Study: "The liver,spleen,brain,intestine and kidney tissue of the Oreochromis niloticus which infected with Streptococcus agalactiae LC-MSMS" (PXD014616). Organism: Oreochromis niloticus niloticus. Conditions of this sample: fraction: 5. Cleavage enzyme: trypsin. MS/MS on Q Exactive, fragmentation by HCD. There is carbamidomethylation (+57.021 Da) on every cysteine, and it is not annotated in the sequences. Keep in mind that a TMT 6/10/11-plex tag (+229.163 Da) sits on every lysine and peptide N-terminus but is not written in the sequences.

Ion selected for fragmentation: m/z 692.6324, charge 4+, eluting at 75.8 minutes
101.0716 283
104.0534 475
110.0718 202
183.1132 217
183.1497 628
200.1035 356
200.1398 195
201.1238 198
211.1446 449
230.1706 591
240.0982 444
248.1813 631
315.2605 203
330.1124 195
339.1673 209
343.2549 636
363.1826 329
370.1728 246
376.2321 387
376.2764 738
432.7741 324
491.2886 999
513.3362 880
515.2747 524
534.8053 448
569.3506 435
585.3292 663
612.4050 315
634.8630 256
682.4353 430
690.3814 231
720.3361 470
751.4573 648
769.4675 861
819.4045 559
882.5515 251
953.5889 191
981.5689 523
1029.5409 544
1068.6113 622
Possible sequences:
* IPEISIADMTAQVTSPSGQVHK, 99%
Theoretical neutral mass: 2766.4992 Da
Precursor error: +0.5 ppm
Bond coverage: 14 of 21
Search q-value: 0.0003
Protein match: Filamin A (flna, I3KN85)
Location: 2066-2087
Organism: Oreochromis niloticus
Marked peaks:
101.0716 → imm(Q)
104.0534 → imm(M)
110.0718 → imm(H)
183.1132 → IS-H2O internal
200.1035 → AQ internal
201.1238 → IS internal
230.1706 → cleaved tag
315.2605 → a1+
343.2549 → b1+
370.1728 → PSGQ internal
376.2764 → y1+
491.2886 → y7++
513.3362 → y2+
534.8053 → y8++
569.3506 → b3+
585.3292 → y9++
612.4050 → y3+
634.8630 → y10++
682.4353 → b4+
690.3814 → y11-NH3++
751.4573 → b5-H2O+
769.4675 → b5+
882.5515 → b6+
953.5889 → b7+
981.5689 → y7+
1068.6113 → b8+